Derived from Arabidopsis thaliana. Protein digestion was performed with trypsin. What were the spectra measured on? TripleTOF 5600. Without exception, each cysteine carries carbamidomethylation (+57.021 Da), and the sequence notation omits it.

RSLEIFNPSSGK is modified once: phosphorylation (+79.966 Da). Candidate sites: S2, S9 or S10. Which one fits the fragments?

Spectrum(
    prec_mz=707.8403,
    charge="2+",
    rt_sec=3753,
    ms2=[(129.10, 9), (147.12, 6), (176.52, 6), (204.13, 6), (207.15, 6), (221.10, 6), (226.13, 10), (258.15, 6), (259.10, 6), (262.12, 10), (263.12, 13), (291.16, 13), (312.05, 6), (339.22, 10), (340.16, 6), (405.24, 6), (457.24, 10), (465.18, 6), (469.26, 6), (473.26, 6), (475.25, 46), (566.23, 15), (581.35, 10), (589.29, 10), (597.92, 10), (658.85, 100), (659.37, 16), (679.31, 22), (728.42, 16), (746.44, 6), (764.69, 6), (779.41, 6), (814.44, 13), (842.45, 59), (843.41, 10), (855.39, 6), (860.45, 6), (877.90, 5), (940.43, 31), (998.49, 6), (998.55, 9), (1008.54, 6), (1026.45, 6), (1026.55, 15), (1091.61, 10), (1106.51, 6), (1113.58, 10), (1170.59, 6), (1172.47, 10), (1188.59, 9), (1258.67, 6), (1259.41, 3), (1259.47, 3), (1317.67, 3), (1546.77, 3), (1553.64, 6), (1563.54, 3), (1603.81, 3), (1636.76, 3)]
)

The location is S2: RS(ph)LEIFNPSSGK. Modification at S2 explains y5 at 475.25, b5 at 679.31 and b7 at 940.43; modification at S9 does not. Compatible with y5 at 475.25, b5 at 679.31 and b7 at 940.43: S2. Not compatible: S10.

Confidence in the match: almost certain
Fragment matches: 658.85 (precursor-H3PO4++), 842.45 (b7-H3PO4), 475.25 (y5), 940.43 (b7), 679.31 (b5), 728.42 (b6-H3PO4), 1026.55 (b9-H3PO4), 566.23 (b4), 291.16 (y3), 1113.58 (b10-H3PO4), 226.13 (b2-H3PO4), 262.12 (internal FN), 339.22 (b3-H3PO4), 457.24 (y5-H2O), 581.35 (b5-H3PO4), 589.29 (y6), 147.12 (y1), 204.13 (y2), 1106.51 (b9-H2O), 1170.59 (b11-H3PO4)